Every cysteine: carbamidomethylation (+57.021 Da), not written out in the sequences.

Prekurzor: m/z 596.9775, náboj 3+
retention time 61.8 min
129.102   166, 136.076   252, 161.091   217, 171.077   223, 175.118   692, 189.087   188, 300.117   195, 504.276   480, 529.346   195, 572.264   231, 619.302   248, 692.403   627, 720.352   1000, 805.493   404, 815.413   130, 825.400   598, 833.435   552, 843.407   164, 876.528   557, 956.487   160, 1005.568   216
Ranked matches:
#1 YRHDIASIITDTVER, 0.99
Calculated mass: 1787.9166 Da
Precursor mass error: -3.3 ppm
Bond coverage: 6 of 14
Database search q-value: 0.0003
Neutral mass: 1787.911 Da
Peak annotations: immonium Y 136.076; y1+ 175.118; y4+ 504.276; y5+ 619.302; y6+ 720.352; a7+ 815.413; b7-H2O+ 825.400; y7+ 833.435; b7+ 843.407; b8+ 956.487
Likely also present: TSEALYLLQR (2+), giving b2+ 189.087; y4+ 529.346; y5+ 692.403; y6+ 805.493; y7+ 876.528; y8+ 1005.568

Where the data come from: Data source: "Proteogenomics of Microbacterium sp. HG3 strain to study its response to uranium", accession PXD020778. The sample analysed here came from Microbacterium sp. Conditions of this sample: strain: HG3. Digest: trypsin. Recorded on Q Exactive HF.